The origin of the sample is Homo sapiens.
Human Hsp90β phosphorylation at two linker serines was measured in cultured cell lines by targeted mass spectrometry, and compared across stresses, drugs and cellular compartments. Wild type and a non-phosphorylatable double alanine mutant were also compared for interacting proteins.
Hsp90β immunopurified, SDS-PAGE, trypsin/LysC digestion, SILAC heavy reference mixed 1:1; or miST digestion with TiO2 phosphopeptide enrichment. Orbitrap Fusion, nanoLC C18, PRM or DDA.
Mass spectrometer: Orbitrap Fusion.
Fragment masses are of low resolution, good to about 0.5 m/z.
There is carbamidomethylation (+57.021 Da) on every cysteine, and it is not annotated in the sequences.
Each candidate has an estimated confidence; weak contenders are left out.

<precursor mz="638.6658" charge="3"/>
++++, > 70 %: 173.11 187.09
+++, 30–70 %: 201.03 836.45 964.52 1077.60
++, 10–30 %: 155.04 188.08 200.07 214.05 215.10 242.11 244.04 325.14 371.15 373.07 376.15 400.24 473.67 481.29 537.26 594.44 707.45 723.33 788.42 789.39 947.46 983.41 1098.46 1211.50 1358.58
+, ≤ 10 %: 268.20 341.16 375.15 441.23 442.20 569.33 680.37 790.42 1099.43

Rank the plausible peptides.
TLQAAAFLDFLWHNMK(+8.01)
Probability: 0.99
Could also be: none

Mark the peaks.
| m/z | ion |
|---|---|
| 155.04 | y1 |
| 187.09 | a2 |
| 201.03 | y3++ |
| 215.10 | b2 |
| 268.20 | y2-H2O |
| 325.14 | b3-H2O |
| 400.24 | y3 |
| 537.26 | y4 |
| 723.33 | y5 |
| 836.45 | y6 |
| 983.41 | y7 |
| 1098.46 | y8 |
| 1099.43 | y8 13C |
| 1211.50 | y9 |
| 1358.58 | y10 |

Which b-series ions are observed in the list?
b2.